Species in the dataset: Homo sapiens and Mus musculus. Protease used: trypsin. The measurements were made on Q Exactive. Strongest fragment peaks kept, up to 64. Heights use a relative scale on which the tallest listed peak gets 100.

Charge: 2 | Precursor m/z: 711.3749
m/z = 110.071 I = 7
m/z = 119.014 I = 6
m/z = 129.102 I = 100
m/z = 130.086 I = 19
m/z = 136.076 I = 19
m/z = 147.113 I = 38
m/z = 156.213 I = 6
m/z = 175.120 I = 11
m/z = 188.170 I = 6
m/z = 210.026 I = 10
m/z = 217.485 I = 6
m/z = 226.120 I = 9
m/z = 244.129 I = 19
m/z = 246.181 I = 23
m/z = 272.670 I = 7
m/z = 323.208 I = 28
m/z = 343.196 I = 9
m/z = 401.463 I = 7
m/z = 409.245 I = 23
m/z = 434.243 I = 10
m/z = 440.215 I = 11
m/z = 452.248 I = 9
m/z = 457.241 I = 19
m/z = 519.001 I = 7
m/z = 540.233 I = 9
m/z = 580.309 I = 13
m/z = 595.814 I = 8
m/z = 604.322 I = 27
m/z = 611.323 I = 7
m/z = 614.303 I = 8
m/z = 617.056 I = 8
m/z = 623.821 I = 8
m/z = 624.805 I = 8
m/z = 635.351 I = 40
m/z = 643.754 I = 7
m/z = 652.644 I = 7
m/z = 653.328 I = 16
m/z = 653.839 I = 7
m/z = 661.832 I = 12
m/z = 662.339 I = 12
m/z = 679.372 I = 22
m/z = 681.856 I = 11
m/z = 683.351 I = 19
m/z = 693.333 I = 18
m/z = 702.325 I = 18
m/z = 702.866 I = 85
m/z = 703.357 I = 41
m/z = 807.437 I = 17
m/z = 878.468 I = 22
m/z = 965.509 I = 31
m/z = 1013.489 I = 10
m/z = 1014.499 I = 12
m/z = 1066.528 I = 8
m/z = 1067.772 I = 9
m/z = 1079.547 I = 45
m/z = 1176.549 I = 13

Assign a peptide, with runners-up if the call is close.
VDKNSAQGNVYVK
Confidence: almost certain
Other contenders: n/a

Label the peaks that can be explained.
y1-H2O (129.102), y1-NH3 (130.086), imm(Y) (136.076), y1 (147.113), internal DK (244.129), y2 (246.181), b3 (343.196), y3 (409.245), b4-NH3 (440.215), b4 (457.241), y11-NH3^2 (595.814), y11^2 (604.322), y12-NH3^2 (653.328), y12^2 (661.832), y6-NH3 (662.339), y6 (679.372), precursor-NH3^2 (702.866), y7 (807.437), y8 (878.468), y9 (965.509), b10 (1013.489), b10 iso1 (1014.499), y10 (1079.547), b11 (1176.549)

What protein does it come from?
RNA-binding protein 39 (RBM39, Q14498, Homo sapiens), residues 465 to 477; the same sequence is also encoded elsewhere (other genes: 1).

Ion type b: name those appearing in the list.
b3, b4, b10 and b11.